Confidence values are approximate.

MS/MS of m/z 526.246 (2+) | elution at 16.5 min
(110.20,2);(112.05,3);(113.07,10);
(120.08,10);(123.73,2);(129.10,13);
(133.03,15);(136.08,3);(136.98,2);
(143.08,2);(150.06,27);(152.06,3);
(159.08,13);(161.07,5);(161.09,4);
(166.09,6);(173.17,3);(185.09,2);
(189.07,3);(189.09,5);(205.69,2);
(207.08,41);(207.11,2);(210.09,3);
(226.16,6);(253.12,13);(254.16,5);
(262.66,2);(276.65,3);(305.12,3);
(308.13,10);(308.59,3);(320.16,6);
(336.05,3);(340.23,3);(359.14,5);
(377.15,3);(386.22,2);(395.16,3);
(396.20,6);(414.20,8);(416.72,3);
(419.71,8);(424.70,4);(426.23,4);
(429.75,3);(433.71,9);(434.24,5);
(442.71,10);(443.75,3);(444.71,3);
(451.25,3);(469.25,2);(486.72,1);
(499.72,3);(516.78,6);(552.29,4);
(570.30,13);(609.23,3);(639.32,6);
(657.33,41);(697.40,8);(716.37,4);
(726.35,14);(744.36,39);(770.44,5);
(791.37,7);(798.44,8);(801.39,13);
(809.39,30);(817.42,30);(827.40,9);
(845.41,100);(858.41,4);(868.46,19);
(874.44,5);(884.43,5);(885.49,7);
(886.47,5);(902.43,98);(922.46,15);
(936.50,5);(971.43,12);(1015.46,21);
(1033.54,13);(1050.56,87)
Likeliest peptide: RPNTTSSTGM, 99%
Mods: none | Calculated mass: 1050.4764 Da | Share of listed intensity explained: 53% | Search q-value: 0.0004 | Source protein: WAS/WASL-interacting protein family member 2 (WIPF2, Q8TF74) | Position in protein: 161-170 | Taxon: Homo sapiens | Observed mass: 1050.477 Da | Residues whose order the peaks leave open: R1-P2, N3-T4
Peak assignments: 150.06 is y1, 159.08 is int TG, 161.09 is int TS-CO, 189.07 is y2-H2O, 189.09 is int TS, 207.08 is y2, 254.16 is b2, 276.65 is b5-H2O++, 308.13 is y3, 320.16 is b6-H2O++, 377.15 is y4-H2O, 395.16 is y4, 414.20 is b8-H2O++, 442.71 is b9-H2O++, 451.25 is b4-H2O, 469.25 is b4, 552.29 is b5-H2O, 570.30 is b5, 639.32 is b6-H2O, 657.33 is b6, 716.37 is a7, 726.35 is b7-H2O, 744.36 is b7, 817.42 is a8, 827.40 is b8-H2O, 845.41 is b8, 874.44 is a9, 884.43 is b9-H2O, 902.43 is b9

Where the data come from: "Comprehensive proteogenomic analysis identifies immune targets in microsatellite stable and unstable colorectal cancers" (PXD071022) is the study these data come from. This one is from Homo sapiens. Sample conditions: material: primary tumor tissue (colon); clinical group: colorectal adenocarcinoma; extract: HLA class I peptides (W6/32 immunoprecipitation). Note that the peptides were measured with no protease digestion. Source instrument: Orbitrap Ascend.